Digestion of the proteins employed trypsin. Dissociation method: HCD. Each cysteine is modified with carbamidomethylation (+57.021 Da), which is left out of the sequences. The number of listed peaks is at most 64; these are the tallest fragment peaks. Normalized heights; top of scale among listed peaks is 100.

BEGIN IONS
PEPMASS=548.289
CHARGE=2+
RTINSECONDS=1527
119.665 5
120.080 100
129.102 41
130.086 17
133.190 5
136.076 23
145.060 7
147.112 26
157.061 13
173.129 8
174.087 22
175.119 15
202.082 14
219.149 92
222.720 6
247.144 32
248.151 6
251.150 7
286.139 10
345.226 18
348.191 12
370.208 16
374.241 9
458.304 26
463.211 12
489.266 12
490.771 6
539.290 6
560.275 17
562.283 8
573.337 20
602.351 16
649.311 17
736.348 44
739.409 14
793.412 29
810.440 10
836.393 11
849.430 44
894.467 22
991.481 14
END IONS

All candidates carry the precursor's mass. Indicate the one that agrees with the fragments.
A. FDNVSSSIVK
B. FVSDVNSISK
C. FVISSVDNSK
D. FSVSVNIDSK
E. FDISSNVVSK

Candidate C.

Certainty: 0.99
Peak assignments: 120.080 (F immonium) | 129.102 (y1-H2O) | 130.086 (y1-NH3) | 147.112 (y1) | 174.087 (internal NS-CO) | 202.082 (internal NS) | 219.149 (a2) | 247.144 (b2) | 348.191 (y3) | 463.211 (y4) | 562.283 (y5) | 649.311 (y6) | 736.348 (y7) | 849.430 (y8)